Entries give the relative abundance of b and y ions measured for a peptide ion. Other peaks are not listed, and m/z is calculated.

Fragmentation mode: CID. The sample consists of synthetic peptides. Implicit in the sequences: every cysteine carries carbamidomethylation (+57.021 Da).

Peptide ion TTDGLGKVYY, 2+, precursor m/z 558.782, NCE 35
	182.081,306 = y1
	203.103,112 = b2
	315.168,2 = y5(2+)
	318.130,47 = b3
	337.179,2 = b7(2+)
	345.145,446 = y2
	371.710,1 = y6(2+)
	375.151,26 = b4
	386.714,6 = b8(2+)
	400.221,1 = y7(2+)
	444.213,43 = y3
	457.735,11 = y8(2+)
	468.245,132 = b9(2+)
	488.235,184 = b5
	508.258,19 = y9(2+)
	545.257,29 = b6
	572.308,53 = y4
	629.329,639 = y5
	673.352,105 = b7
	742.413,60 = y6
	772.420,613 = b8
	799.435,163 = y7
	914.462,496 = y8
	935.483,1000 = b9
	1015.509,8 = y9

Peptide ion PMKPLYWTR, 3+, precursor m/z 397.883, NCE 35
	138.587,1 = y2(2+)
	175.119,42 = y1
	179.101,1 = b3(2+)
	227.628,11 = b4(2+)
	229.101,82 = b2
	231.627,54 = y3(2+)
	276.167,274 = y2
	284.170,114 = b5(2+)
	313.158,201 = y4(2+)
	357.195,82 = b3
	365.701,394 = b6(2+)
	418.227,123 = y6(2+)
	454.248,13 = b4
	458.741,66 = b7(2+)
	462.246,1000 = y3
	482.274,500 = y7(2+)
	509.265,7 = b8(2+)
	547.794,583 = y8(2+)
	567.332,95 = b5
	625.309,391 = y4
	730.396,51 = b6
	738.393,21 = y5
	835.446,326 = y6
	916.475,1 = b7
	963.541,2 = y7

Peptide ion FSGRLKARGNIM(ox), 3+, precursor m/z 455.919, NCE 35
	166.053,158 = y1
	235.108,44 = b2
	279.137,48 = y2
	281.161,4 = b5(2+)
	339.174,7 = y6(2+)
	345.208,27 = b6(2+)
	380.727,27 = b7(2+)
	393.180,10 = y3
	403.221,12 = y7(2+)
	448.230,14 = b4
	450.202,17 = y4
	458.777,2 = b8(2+)
	459.763,2 = y8(2+)
	487.288,123 = b9(2+)
	537.814,6 = y9(2+)
	544.310,237 = b10(2+)
	561.314,11 = b5
	566.324,263 = y10(2+)
	600.852,1000 = b11(2+)
	606.303,42 = y5
	609.840,596 = y11(2+)
	677.340,75 = y6
	689.409,16 = b6
	805.435,3 = y7
	918.519,2 = y8
	973.569,1 = b9

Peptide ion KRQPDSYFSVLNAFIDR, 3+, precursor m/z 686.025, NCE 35
	207.135,3 = b3(2+)
	285.203,28 = b2
	290.146,54 = y2
	311.171,16 = y5(2+)
	313.174,82 = b5(2+)
	368.193,9 = y6(2+)
	403.230,131 = y3
	413.262,31 = b3
	424.735,53 = y7(2+)
	438.222,78 = b7(2+)
	474.269,25 = y8(2+)
	510.315,23 = b4
	511.756,299 = b8(2+)
	550.298,556 = y4
	555.272,295 = b9(2+)
	604.807,502 = b10(2+)
	621.336,386 = y5
	625.342,175 = b5
	661.349,443 = b11(2+)
	712.374,52 = b6
	716.367,86 = y12(2+)
	718.370,342 = b12(2+)
	735.378,1000 = y6
	753.889,222 = b13(2+)
	822.407,40 = y14(2+)
	827.423,224 = b14(2+)
	848.462,869 = y7
	875.437,127 = b7
	883.965,94 = b15(2+)
	886.436,30 = y15(2+)
	941.478,179 = b16(2+)
	947.531,189 = y8
	964.487,86 = y16(2+)
	1022.505,78 = b8
	1034.563,250 = y9
	1109.537,24 = b9
	1181.631,46 = y10
	1208.606,42 = b10
	1321.690,12 = b11
	1344.695,3 = y11
	1431.727,17 = y12
	1435.733,1 = b12

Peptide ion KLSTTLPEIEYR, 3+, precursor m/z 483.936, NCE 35
	175.119,6 = y1
	234.116,1 = y3(2+)
	242.186,4 = b2
	266.160,2 = b5(2+)
	290.658,34 = y4(2+)
	322.703,26 = b6(2+)
	329.218,3 = b3
	338.182,35 = y2
	355.179,13 = y5(2+)
	371.229,21 = b7(2+)
	403.706,1000 = y6(2+)
	430.266,6 = b4
	435.750,67 = b8(2+)
	460.248,25 = y7(2+)
	467.225,76 = y3
	492.292,14 = b9(2+)
	531.314,48 = b5
	556.814,46 = b10(2+)
	561.295,2 = y9(2+)
	580.309,71 = y4
	604.812,14 = y10(2+)
	638.345,12 = b11(2+)
	644.398,460 = b6
	661.354,10 = y11(2+)
	709.352,26 = y5
	741.451,7 = b7
	806.404,100 = y6
	870.493,40 = b8
	983.577,1 = b9

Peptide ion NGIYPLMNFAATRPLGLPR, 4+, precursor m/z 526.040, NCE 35
	172.072,29 = b2
	175.119,27 = y1
	193.132,1 = y3(2+)
	270.177,3 = y7(3+)
	272.172,14 = y2
	278.184,5 = y5(2+)
	285.156,376 = b3
	303.859,8 = y8(3+)
	326.711,21 = y6(2+)
	327.538,15 = y9(3+)
	351.217,19 = y10(3+)
	385.256,9 = y3
	400.240,82 = y11(3+)
	404.761,31 = y7(2+)
	438.254,190 = y12(3+)
	442.277,22 = y4
	448.219,214 = b4
	455.285,131 = y8(2+)
	481.934,311 = y13(3+)
	490.804,566 = y9(2+)
	519.629,22 = y14(3+)
	526.322,4 = y10(2+)
	545.272,51 = b5
	551.980,376 = y15(3+)
	555.361,35 = y5
	606.335,1000 = y16(3+)
	644.029,105 = y17(3+)
	652.414,116 = y6
	656.878,288 = y12(2+)
	658.356,276 = b6
	722.398,63 = y13(2+)
	725.369,12 = b13(2+)
	789.396,157 = b7
	808.515,7 = y7
	827.466,18 = y15(2+)
	830.437,3 = b15(2+)
	903.439,228 = b8
	909.563,1 = y8
	915.490,4 = b17(2+)
	965.540,3 = y17(2+)
	980.600,1 = y9
	994.051,1 = y18(2+)
	1050.508,33 = b9
	1051.637,16 = y10
	1121.545,1 = b10

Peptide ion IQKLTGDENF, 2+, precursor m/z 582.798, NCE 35
	166.086,31 = y1
	242.150,303 = b2
	280.129,115 = y2
	321.203,2 = b6(2+)
	370.245,134 = b3
	378.716,30 = b7(2+)
	409.172,86 = y3
	443.237,12 = b8(2+)
	462.227,8 = y8(2+)
	483.329,352 = b4
	500.259,1000 = b9(2+)
	524.199,54 = y4
	526.256,258 = y9(2+)
	641.398,67 = b6
	682.268,300 = y6
	756.425,201 = b7
	795.352,226 = y7
	885.468,163 = b8
	923.447,761 = y8
	999.511,92 = b9
	1051.505,46 = y9

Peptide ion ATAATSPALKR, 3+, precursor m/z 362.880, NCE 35
	173.092,184 = b2
	175.119,4 = y1
	208.653,3 = y3(2+)
	244.129,9 = b3
	244.171,9 = y4(2+)
	292.698,14 = y5(2+)
	303.214,2 = y2
	315.166,31 = b4
	336.214,1 = y6(2+)
	386.737,173 = y7(2+)
	416.214,10 = b5
	416.298,10 = y3
	457.775,1000 = y9(2+)
	487.335,9 = y4
	503.246,1 = b6
	508.298,49 = y10(2+)
	584.388,7 = y5
	600.299,1 = b7
	671.336,2 = b8
	671.420,2 = y6
	772.468,1 = y7
	843.505,1 = y8

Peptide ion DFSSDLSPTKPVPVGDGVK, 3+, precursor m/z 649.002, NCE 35
	238.129,1 = y5(2+)
	246.181,1 = y2
	263.103,74 = b2
	303.203,16 = y3
	336.190,92 = y7(2+)
	350.135,27 = b3
	418.230,3 = y4
	434.250,33 = y9(2+)
	437.167,6 = b4
	475.251,14 = y5
	498.298,14 = y10(2+)
	539.756,14 = b10(2+)
	548.822,10 = y11(2+)
	552.194,30 = b5
	574.320,14 = y6
	588.283,29 = b11(2+)
	597.348,151 = y12(2+)
	637.817,170 = b12(2+)
	640.864,173 = y13(2+)
	665.278,70 = b6
	671.372,319 = y7
	686.343,5 = b13(2+)
	697.406,111 = y14(2+)
	752.310,52 = b7
	754.920,42 = y15(2+)
	764.388,7 = b15(2+)
	770.441,12 = y8
	798.436,225 = y16(2+)
	821.902,4 = b16(2+)
	841.952,1000 = y17(2+)
	850.412,17 = b17(2+)
	867.493,112 = y9
	899.947,19 = b18(2+)
	950.410,19 = b9
	1078.505,31 = b10
	1274.626,37 = b12
	1371.679,1 = b13

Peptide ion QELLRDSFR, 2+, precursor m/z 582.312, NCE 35
	175.119,88 = y1
	258.108,29 = b2
	262.627,30 = y4(2+)
	320.692,3 = b5(2+)
	322.187,42 = y2
	371.193,46 = b3
	378.206,11 = b6(2+)
	397.219,12 = y6(2+)
	409.219,1000 = y3
	453.761,606 = y7(2+)
	484.277,35 = b4
	495.256,38 = b8(2+)
	518.283,58 = y8(2+)
	524.246,187 = y4
	640.378,51 = b5
	680.347,17 = y5
	755.405,898 = b6
	793.432,11 = y6
	842.437,26 = b7
	906.516,18 = y7
	989.505,173 = b8
	1035.558,8 = y8

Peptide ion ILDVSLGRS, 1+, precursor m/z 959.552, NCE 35
	319.172,6 = y3
	342.202,20 = b3
	432.257,21 = y4
	441.271,5 = b4
	519.289,38 = y5
	528.303,16 = b5
	618.357,1000 = y6
	641.387,11 = b6
	698.408,8 = b7
	733.384,52 = y7
	846.468,6 = y8
	854.509,186 = b8

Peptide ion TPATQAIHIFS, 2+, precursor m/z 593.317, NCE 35
	199.108,27 = b2
	253.118,85 = y2
	270.145,31 = b3
	308.676,1 = y5(2+)
	344.195,2 = y6(2+)
	366.202,24 = y3
	371.193,32 = b4
	408.224,4 = y7(2+)
	410.719,501 = b8(2+)
	458.748,49 = y8(2+)
	467.261,1000 = b9(2+)
	494.267,32 = y9(2+)
	499.251,43 = b5
	503.261,192 = y4
	540.795,831 = b10(2+)
	542.793,148 = y10(2+)
	570.288,46 = b6
	616.345,53 = y5
	683.372,138 = b7
	687.382,104 = y6
	815.441,77 = y7
	820.431,213 = b8
	916.489,106 = y8
	933.515,271 = b9
	987.526,92 = y9
	1080.584,20 = b10
	1084.579,3 = y10